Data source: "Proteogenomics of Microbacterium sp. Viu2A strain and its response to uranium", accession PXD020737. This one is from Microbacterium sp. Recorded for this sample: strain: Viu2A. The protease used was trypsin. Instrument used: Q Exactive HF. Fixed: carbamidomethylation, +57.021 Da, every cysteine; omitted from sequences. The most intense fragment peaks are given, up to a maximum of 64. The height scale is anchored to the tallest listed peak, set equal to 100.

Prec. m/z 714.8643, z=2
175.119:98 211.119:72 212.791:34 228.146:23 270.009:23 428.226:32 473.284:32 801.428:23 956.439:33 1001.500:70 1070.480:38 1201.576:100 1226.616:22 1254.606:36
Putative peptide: ARAEAEQAENLAR, 99%
Modifications: none | Chemical formula: C57H97N21O22 | Calculated monoisotopic mass: 1427.7117 Da | Matched intensity: 91% | Bonds covered: 6 of 12 | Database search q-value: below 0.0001 | Observed mass: 1427.714 Da | Order taken from the database: A1-R2, A3-E4, A5-E6, Q7-E9, L11-A12
Matched peaks:
ion	m/z
y1	175.119
b2-NH3	211.119
b2	228.146
b4	428.226
y4	473.284
y7	801.428
b9	956.439
y9	1001.500
b10	1070.480
y11	1201.576
a12	1226.616
b12	1254.606